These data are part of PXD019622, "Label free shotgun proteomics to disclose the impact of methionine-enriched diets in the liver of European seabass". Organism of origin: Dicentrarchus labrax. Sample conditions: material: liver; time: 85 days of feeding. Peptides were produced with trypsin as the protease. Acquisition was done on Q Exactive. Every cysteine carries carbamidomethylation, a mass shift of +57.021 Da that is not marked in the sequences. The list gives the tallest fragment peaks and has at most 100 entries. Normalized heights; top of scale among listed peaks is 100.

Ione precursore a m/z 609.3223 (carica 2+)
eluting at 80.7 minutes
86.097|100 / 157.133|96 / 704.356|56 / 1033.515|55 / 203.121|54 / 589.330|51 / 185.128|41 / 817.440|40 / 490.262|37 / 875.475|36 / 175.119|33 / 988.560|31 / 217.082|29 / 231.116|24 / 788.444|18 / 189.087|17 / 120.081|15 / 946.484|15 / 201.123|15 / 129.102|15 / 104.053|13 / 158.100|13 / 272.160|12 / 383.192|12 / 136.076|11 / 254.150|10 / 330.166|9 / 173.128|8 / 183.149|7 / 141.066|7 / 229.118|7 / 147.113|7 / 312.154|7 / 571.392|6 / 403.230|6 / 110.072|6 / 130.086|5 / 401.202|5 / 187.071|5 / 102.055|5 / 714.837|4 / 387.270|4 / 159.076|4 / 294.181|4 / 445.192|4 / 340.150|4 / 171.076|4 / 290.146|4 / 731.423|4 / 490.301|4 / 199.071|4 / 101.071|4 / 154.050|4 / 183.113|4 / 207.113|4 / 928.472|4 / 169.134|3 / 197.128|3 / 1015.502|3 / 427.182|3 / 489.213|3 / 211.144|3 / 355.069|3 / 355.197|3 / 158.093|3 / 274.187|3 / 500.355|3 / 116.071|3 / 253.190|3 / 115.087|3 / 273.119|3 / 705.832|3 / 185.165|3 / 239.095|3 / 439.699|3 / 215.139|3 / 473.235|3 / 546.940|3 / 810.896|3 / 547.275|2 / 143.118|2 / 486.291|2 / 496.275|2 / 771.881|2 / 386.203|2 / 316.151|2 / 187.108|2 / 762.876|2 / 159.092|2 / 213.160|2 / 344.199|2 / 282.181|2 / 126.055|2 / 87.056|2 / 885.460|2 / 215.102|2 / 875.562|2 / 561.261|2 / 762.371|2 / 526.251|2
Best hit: ALSELDVSLDR [99%]
Mods: none | Chemical formula: C51H88N14O20 | Calculated mass: 1216.6299 Da | Precursor mass error: +0.1 ppm | Share of listed intensity explained: 63% | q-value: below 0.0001 | Observed mass: 1216.630 Da | Order not fixed by the main ion series: A1-L2
Assigned peaks: 86.097 [imm. L/I], 157.133 [a2], 704.356 [y6], 1033.515 [y9], 589.330 [y5], 185.128 [b2], 817.440 [y7], 490.262 [y4], 175.119 [y1], 217.082 [int(SE)], 189.087 [int(SE-CO)], 946.484 [y8], 201.123 [int(LS)], 272.160 [b3], 383.192 [b4-H2O], 254.150 [b3-H2O], 330.166 [int(LSE)], 173.128 [int(LS-CO)], 229.118 [int(LD)], 312.154 [int(LSE-H2O)], 403.230 [y3], 401.202 [b4], 102.055 [imm. E], 445.192 [int(SELD)], 290.146 [y2], 199.071 [int(SE-H2O)], 183.113 [int(LS-H2O)], 928.472 [y8-H2O], 1015.502 [y9-H2O], 158.093 [y1-NH3], 273.119 [y2-NH3], 473.235 [y4-NH3], 496.275 [b5-H2O], 386.203 [y3-NH3], 316.151 [int(SLD)], 187.108 [int(VS)], 215.102 [int(DV)]